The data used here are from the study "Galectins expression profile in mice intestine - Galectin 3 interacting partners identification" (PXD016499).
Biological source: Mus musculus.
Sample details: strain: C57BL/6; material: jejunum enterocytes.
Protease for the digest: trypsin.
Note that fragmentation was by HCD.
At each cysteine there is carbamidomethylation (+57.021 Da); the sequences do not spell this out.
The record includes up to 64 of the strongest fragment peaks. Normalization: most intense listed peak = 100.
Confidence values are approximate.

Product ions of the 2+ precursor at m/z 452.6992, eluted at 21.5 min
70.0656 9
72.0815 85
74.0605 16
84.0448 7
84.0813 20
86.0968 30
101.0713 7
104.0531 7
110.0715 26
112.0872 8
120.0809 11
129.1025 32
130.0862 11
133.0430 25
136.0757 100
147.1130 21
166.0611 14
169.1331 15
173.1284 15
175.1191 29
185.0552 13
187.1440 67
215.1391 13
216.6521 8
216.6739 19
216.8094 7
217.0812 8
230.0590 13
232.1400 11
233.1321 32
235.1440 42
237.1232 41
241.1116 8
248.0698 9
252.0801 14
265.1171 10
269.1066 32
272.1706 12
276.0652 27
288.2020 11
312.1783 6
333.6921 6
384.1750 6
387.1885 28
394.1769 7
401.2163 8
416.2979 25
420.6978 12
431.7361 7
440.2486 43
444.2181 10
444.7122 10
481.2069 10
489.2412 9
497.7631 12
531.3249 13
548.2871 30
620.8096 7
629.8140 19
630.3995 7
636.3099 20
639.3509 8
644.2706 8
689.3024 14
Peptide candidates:
1. M(+15.99)LYSSCK	almost certain, 99%
Mods: oxidation on M1; Molecular formula: C37H61N9O13S2; Intensity explained: 27%; Backbone bonds with an ion: 4 of 6
Matched peaks: 147.1130 (y_1) | 394.1769 (y_3) | 481.2069 (y_4) | 241.1116 (y_4++) | 644.2706 (y_5) | 129.1025 (y_1-H2O) | 130.0862 (y_1-NH3) | 233.1321 (a_2) | 420.6978 (precursor-CH4SO++) | 84.0813 (imm(K-NH3)) | 86.0968 (imm(L/I)) | 104.0531 (imm(M)) | 133.0430 (imm(C(cam))) | 136.0757 (imm(Y))